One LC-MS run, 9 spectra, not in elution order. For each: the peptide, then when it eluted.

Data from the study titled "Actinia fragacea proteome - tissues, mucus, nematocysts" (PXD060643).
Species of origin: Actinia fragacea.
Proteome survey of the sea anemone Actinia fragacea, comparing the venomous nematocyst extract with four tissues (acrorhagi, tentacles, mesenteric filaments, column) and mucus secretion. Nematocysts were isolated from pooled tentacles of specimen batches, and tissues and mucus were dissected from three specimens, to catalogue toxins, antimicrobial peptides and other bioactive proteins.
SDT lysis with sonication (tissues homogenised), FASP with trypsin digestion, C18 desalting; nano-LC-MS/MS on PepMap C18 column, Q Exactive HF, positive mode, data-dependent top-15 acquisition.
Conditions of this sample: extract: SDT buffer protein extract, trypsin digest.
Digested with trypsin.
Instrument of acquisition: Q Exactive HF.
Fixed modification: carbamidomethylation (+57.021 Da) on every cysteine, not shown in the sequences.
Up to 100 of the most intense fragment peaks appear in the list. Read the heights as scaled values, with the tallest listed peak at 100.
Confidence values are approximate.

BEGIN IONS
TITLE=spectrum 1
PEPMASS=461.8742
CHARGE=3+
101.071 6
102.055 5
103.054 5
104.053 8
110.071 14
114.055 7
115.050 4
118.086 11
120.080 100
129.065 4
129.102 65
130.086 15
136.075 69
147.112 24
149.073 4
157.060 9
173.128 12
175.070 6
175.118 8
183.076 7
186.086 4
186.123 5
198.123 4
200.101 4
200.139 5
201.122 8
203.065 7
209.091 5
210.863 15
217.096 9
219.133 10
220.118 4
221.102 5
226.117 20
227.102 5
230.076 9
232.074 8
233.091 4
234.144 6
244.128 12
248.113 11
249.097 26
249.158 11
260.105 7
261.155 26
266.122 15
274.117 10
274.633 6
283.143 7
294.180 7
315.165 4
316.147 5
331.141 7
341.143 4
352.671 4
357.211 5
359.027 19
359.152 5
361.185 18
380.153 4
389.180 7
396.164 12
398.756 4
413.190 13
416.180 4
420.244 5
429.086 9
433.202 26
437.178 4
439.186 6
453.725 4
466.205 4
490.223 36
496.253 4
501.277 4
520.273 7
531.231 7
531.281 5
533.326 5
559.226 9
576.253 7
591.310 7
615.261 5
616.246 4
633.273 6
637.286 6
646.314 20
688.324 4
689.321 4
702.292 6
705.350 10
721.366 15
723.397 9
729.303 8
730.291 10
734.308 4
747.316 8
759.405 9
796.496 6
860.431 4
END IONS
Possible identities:
  QHFYGNFGGDNK 0.99
Peak assignments:
| m/z | ion |
|---|---|
| 120.080 | immonium F |
| 136.075 | immonium Y |
| 129.102 | y1-H2O |
| 490.223 | y5 |
| 261.155 | y2 |
| 249.097 | b2-NH3 |
| 433.202 | y4 |
| 147.112 | y1 |
| 266.122 | b2 |
| 130.086 | y1-NH3 |
| 110.071 | immonium H |
| 413.190 | b3 |
| 396.164 | b3-NH3 |
| 244.128 | y2-NH3 |
| 248.113 | b2-H2O |
| 730.291 | b6-NH3 |
| 559.226 | b4-NH3 |
| 230.076 | internal DN |
| 729.303 | b6-H2O |
| 747.316 | b6 |
| 576.253 | b4 |
| 637.286 | y6 |
| 101.071 | a1 |
| 633.273 | b5 |
| 439.186 | b7-NH3++ |
| 615.261 | b5-H2O |
| 359.152 | y3-NH3 |
| 616.246 | b5-NH3 |
| 734.308 | y7-NH3 |
| 115.050 | internal GG |
| 416.180 | y4-NH3 |
RT (min): 23.1

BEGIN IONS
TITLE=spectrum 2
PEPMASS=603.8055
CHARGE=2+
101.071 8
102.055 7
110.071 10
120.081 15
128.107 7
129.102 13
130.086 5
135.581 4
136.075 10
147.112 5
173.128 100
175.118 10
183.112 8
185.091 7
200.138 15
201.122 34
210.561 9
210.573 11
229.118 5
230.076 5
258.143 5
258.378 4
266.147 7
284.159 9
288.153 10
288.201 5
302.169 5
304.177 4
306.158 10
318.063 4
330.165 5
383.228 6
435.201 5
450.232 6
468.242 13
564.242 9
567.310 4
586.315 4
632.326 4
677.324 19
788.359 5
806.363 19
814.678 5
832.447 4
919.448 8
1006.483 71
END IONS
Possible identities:
  TVSLEIEEMR 0.99
Peak assignments:
| m/z | ion |
|---|---|
| 173.128 | a2 |
| 1006.483 | y8 |
| 201.122 | b2 |
| 677.324 | y5 |
| 806.363 | y6 |
| 175.118 | y1 |
| 306.158 | y2 |
| 288.153 | b3 |
| 564.242 | y4 |
| 919.448 | y7 |
| 183.112 | b2-H2O |
| 102.055 | immonium E |
| 383.228 | b4-H2O |
| 435.201 | y3 |
| 788.359 | y6-H2O |
| 330.165 | y5-H2O++ |
RT (min): 45.1

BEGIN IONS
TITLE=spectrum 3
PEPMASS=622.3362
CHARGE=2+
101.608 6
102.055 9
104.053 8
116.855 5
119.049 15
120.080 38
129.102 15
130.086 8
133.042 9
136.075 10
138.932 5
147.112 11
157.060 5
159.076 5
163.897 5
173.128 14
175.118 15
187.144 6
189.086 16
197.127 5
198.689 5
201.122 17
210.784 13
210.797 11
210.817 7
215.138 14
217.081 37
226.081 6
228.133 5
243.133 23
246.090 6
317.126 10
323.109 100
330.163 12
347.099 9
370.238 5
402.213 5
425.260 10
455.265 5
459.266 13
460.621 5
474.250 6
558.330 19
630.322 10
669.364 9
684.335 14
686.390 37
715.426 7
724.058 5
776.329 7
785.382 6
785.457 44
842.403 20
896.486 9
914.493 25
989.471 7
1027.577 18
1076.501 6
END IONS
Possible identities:
  SELEVQVNGLR 0.99
Peak assignments:
| m/z | ion |
|---|---|
| 785.457 | y7 |
| 217.081 | b2 |
| 686.390 | y6 |
| 914.493 | y8 |
| 558.330 | y5 |
| 1027.577 | y9 |
| 189.086 | a2 |
| 175.118 | y1 |
| 459.266 | y4 |
| 330.163 | b3 |
| 896.486 | y8-H2O |
| 102.055 | immonium E |
| 669.364 | y6-NH3 |
Likely also present: LSLCGEESFGTGSDHIR (3+), giving b2 201.122, y3 425.260, y6 684.335, y7 785.382, y8 842.403, y9 989.471, y10 1076.501
RT (min): 40.5

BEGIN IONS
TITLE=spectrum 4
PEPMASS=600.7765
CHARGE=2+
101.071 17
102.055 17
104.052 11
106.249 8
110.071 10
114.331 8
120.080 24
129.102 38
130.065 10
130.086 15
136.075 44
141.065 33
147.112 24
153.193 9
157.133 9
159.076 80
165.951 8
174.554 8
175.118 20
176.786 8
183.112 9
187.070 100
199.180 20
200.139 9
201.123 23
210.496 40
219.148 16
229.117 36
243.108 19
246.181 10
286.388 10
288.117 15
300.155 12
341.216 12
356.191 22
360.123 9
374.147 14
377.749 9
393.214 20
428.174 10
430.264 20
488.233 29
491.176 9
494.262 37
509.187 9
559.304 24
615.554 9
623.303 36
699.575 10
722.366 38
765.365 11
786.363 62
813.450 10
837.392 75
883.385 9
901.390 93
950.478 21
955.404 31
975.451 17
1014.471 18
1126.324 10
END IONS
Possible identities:
  GEIDYETM(+15.99)VK 0.99
Peak assignments:
| m/z | ion |
|---|---|
| 187.070 | b2 |
| 901.390 | y7 |
| 159.076 | a2 |
| 837.392 | y7-CH4SO |
| 786.363 | y6 |
| 136.075 | immonium Y |
| 129.102 | y1-H2O |
| 722.366 | y6-CH4SO |
| 494.262 | y4 |
| 229.117 | internal ID |
| 623.303 | y5 |
| 147.112 | y1 |
| 559.304 | y5-CH4SO |
| 201.123 | internal ID-CO |
| 950.478 | y8-CH4SO |
| 430.264 | y4-CH4SO |
| 393.214 | y3 |
| 1014.471 | y8 |
| 102.055 | immonium E |
| 130.086 | y1-NH3 |
| 300.155 | b3 |
| 104.052 | immonium M |
| 246.181 | y2 |
| 509.187 | internal DYET |
| 883.385 | y7-H2O |
RT (min): 26.5

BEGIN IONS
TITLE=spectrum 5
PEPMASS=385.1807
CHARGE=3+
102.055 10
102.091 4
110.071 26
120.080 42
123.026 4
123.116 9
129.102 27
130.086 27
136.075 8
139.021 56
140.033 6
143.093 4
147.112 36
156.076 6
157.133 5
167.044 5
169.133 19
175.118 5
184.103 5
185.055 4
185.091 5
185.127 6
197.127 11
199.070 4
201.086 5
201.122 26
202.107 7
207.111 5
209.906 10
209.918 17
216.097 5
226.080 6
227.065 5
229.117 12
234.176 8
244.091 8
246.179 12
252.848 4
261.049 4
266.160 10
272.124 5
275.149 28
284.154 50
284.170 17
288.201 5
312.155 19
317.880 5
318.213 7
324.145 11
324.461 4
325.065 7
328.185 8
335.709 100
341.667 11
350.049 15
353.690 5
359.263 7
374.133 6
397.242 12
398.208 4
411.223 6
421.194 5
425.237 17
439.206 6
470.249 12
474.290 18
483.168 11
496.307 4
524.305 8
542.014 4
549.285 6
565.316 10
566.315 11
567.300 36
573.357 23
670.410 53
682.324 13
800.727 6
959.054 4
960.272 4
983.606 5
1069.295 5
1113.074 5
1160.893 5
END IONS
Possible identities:
  NEDIDPWHK 0.99
Peak assignments:
| m/z | ion |
|---|---|
| 284.154 | y4++ |
| 567.300 | y4 |
| 147.112 | y1 |
| 130.086 | y1-NH3 |
| 129.102 | y1-H2O |
| 110.071 | immonium H |
| 284.170 | y2 |
| 682.324 | y5 |
| 470.249 | y3 |
| 341.667 | y5++ |
| 266.160 | y2-H2O |
| 102.055 | immonium E |
| 244.091 | b2 |
| 226.080 | b2-H2O |
| 216.097 | a2 |
| 227.065 | b2-NH3 |
| 421.194 | internal PWH |
| 398.208 | y6++ |
RT (min): 26.7

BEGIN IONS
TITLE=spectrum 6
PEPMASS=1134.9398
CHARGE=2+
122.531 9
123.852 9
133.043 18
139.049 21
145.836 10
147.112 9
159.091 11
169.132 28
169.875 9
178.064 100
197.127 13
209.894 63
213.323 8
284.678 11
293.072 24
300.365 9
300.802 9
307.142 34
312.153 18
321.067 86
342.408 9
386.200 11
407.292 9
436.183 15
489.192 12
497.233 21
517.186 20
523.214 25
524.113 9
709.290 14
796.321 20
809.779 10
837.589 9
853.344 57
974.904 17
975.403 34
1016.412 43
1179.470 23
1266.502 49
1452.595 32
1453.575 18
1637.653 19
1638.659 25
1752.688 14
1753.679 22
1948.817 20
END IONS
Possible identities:
  CCPVDGQWSYYGSWSECK 0.99
Peak assignments:
| m/z | ion |
|---|---|
| 321.067 | b2 |
| 853.344 | y7 |
| 1266.502 | y10 |
| 1016.412 | y8 |
| 307.142 | y2 |
| 975.403 | y16++ isotope |
| 1452.595 | y11 |
| 169.132 | internal PV-CO |
| 523.214 | y4 |
| 1638.659 | y13 isotope |
| 293.072 | a2 |
| 1179.470 | y9 |
| 1753.679 | y14 isotope |
| 497.233 | internal PVDGQ |
| 796.321 | y6 |
| 517.186 | b4 |
| 1948.817 | y16 |
| 1637.653 | y13 |
| 312.153 | internal PVD |
| 133.043 | a1 |
| 974.904 | y16++ |
| 436.183 | y3 |
| 1752.688 | y14 |
| 709.290 | y5 |
| 197.127 | internal PV |
| 489.192 | a4 |
| 159.091 | immonium W |
| 147.112 | y1 |
RT (min): 56.4

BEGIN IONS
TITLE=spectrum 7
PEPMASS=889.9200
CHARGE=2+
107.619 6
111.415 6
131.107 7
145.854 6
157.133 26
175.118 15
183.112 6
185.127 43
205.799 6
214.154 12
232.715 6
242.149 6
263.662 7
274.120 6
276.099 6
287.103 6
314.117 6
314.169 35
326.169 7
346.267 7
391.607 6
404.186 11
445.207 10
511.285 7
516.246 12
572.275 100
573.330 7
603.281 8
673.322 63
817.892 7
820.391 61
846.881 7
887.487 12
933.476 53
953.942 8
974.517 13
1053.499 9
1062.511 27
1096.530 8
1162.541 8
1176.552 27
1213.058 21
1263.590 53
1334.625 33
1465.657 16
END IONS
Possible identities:
  ALEMASNELFTPAGGDR 0.99
Peak assignments:
| m/z | ion |
|---|---|
| 572.275 | y6 |
| 673.322 | y7 |
| 820.391 | y8 |
| 1263.590 | y12 |
| 933.476 | y9 |
| 185.127 | b2 |
| 314.169 | b3 |
| 1334.625 | y13 |
| 1062.511 | y10 |
| 1176.552 | y11 |
| 157.133 | a2 |
| 1465.657 | y14 |
| 175.118 | y1 |
| 516.246 | b5 |
| 404.186 | y4 |
| 445.207 | b4 |
| 603.281 | b6 |
RT (min): 53.4

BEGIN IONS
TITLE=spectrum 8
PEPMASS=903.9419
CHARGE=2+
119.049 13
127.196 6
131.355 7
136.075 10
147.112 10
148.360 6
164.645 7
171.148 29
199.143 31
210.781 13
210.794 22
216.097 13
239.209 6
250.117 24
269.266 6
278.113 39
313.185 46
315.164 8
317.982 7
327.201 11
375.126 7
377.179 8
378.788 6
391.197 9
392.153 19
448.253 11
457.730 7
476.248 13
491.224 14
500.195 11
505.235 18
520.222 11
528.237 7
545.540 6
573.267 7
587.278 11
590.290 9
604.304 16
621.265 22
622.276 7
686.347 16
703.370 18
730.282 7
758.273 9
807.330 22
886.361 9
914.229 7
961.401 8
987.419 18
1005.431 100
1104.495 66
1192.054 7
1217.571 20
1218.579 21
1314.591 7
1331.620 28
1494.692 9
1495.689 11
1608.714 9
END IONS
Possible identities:
  VVNYNLVTPGETDEEK 0.99
Peak assignments:
| m/z | ion |
|---|---|
| 1005.431 | y9 |
| 1104.495 | y10 |
| 313.185 | b3 |
| 278.113 | internal NY |
| 199.143 | b2 |
| 171.148 | a2 |
| 1331.620 | y12 |
| 250.117 | internal NY-CO |
| 621.265 | y5 |
| 807.330 | y7 |
| 1218.579 | y11 isotope |
| 1217.571 | y11 |
| 392.153 | internal NYN |
| 703.370 | b6 |
| 505.235 | internal NYNL |
| 987.419 | y9-H2O |
| 686.347 | b6-NH3 |
| 491.224 | internal VNYN |
| 476.248 | b4 |
| 1495.689 | y13 isotope |
| 500.195 | internal PGETD |
| 327.201 | internal NLV |
| 448.253 | a4 |
| 520.222 | y4 |
| 136.075 | immonium Y |
| 147.112 | y1 |
| 1608.714 | y14 |
| 1494.692 | y13 |
| 590.290 | b5 |
| 391.197 | internal YNL |
| 886.361 | y8-H2O |
| 377.179 | internal VNY |
| 573.267 | b5-NH3 |
| 1314.591 | y12-NH3 |
RT (min): 40.5

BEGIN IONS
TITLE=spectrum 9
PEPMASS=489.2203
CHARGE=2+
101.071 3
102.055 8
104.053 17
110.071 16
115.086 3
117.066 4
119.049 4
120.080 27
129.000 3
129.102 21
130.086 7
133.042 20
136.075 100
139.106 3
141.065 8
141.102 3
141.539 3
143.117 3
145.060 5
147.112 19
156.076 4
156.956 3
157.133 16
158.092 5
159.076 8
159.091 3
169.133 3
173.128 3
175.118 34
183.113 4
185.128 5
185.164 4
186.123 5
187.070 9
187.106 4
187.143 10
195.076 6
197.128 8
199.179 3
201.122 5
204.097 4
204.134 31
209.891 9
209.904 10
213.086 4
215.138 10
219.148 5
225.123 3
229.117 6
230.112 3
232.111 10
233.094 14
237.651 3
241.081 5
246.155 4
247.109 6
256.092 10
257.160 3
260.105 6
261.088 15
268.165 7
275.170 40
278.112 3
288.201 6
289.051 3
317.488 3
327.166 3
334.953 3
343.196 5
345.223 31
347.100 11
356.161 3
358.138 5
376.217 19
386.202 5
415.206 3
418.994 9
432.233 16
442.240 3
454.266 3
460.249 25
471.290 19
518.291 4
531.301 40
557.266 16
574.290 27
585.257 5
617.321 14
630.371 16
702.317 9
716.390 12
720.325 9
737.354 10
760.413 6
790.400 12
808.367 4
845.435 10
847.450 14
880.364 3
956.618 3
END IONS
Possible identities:
  (-17.03)-QEYNDGLR 0.99
Peak assignments:
| m/z | ion |
|---|---|
| 136.075 | immonium Y |
| 175.118 | y1 |
| 345.223 | y3 |
| 574.290 | y5 |
| 460.249 | y4 |
| 557.266 | y5-NH3 |
| 737.354 | y6 |
| 720.325 | y6-NH3 |
| 102.055 | immonium E |
| 288.201 | y2 |
| 241.081 | b2 |
| 158.092 | y1-NH3 |
| 213.086 | a2 |
| 101.071 | immonium Q |
| 442.240 | y4-H2O |
RT (min): 30.3